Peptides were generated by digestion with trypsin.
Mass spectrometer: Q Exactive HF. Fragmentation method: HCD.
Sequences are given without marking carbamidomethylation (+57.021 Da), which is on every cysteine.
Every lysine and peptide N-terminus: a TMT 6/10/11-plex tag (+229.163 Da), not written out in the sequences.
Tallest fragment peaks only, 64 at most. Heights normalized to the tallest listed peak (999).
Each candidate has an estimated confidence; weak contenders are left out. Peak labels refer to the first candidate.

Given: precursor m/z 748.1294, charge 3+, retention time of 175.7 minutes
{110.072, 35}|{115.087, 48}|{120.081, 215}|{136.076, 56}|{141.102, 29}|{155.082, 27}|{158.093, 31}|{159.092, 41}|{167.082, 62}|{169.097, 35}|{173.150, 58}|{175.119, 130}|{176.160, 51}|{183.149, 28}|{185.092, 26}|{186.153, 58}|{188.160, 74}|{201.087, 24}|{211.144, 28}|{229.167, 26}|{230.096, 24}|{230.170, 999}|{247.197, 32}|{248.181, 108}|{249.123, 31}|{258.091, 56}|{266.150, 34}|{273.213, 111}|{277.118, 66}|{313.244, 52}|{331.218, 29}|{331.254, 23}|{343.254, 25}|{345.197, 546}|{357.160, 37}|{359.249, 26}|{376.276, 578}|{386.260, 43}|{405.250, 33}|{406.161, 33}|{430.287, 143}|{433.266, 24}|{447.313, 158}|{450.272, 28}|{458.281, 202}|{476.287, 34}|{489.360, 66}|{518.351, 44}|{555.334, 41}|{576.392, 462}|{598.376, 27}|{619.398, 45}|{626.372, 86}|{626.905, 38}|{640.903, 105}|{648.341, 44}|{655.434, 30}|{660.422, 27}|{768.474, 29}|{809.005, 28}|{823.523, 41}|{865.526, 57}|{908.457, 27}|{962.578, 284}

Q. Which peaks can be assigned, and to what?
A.
175.119: y1 +R
768.474: y8
865.526: y9 +P
433.266: y9++
962.578: y10 +P
660.422: y11++ +K
809.005: y14++ +PSI
345.197: b1 +D
458.281: b2 +I
555.334: b3 +P
626.372: b4 +A
640.903: b8++
158.093: y1-NH3
430.287: a2
598.376: a4
266.150: int(PAP)
405.250: int(PPPL)
450.272: int(PPLAA)
476.287: int(PPPLA)
655.434: int(PSIK)
823.523: int(PAPSIK)
230.170: cleaved tag

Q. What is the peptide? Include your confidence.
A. {"DIPAPSIKPPPLAAVAAR": "99%"}

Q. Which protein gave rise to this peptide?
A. SnoaL-like domain-containing protein (EMIHUDRAFT_212564, R1DG74), residues 297 to 314.

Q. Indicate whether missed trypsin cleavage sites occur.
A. The peptide contains none.

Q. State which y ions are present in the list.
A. y1, y8, y9, y10, y11 and y14.

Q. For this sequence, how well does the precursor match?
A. Calculation gives m/z 748.1278, hence an error of +2.2 ppm.